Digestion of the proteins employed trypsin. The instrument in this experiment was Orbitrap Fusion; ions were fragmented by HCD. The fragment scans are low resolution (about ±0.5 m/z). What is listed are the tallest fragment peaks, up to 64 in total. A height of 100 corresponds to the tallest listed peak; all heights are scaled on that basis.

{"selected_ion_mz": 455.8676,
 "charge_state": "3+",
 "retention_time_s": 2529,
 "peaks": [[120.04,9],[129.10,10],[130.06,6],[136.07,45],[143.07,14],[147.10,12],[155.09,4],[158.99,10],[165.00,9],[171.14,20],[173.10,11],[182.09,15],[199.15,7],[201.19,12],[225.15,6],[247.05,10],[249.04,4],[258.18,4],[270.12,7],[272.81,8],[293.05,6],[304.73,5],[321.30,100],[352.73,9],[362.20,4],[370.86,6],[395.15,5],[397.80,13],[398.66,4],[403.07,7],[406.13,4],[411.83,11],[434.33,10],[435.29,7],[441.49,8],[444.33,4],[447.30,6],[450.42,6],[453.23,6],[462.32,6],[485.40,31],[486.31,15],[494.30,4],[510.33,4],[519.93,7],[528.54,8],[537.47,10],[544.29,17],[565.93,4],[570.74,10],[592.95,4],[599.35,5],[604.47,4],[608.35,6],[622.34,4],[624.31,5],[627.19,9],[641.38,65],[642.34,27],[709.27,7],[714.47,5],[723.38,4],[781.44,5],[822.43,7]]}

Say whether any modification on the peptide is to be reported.
Yes (oxidation on M8).

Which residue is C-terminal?
Tyrosine (Y)

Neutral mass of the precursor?
1364.581 Da, obtained as 3 × (m/z − 1.00728).

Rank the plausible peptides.
* AEFHHSIM(ox)SQY (prob. 99%)

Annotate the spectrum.
F immonium 120.04 | Y immonium 136.07 | a2 173.10 | y1 182.09 | b2 201.19 | b7 2+ 411.83 | y7 2+ 441.49 | b8 2+ or b4 485.40 | y4 544.29 | b10 2+ 592.95 | b5 622.34 | b6 709.27 | b7 822.43

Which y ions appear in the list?
y1, y4 and y7.